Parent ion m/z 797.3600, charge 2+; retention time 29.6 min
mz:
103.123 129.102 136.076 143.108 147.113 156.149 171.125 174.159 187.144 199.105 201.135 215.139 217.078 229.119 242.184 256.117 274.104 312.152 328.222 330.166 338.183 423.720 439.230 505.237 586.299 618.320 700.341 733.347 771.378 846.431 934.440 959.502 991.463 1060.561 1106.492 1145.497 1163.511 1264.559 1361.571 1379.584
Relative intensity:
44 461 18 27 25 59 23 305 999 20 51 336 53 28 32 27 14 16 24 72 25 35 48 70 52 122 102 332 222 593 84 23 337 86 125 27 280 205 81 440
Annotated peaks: immonium Y 136.08 | a2 187.14 | b2 215.14 | internal ID 229.12 | internal DTG 274.10 | b3-H2O 312.15 | b3 330.17 | y2 338.18 | y3 439.23 | y4 586.30 | y5 700.34 | y6 771.38 | y7 934.44 | y8 991.46 | y9 1106.49 | y10-H2O 1145.50 | y10 1163.51 | y11 1264.56 | y12-H2O 1361.57 | y12 1379.58
Sequence: TIDTGDGYANFTYR
Posterior probability: 99%
Modified residues: none
Elemental formula: C70H100N18O25
Backbone bonds with an ion: 11 of 13
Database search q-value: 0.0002
Precursor neutral mass: 1592.705 Da
Residues whose order the peaks leave open: T1-I2, Y13-R14

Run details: Protein digestion was performed with trypsin.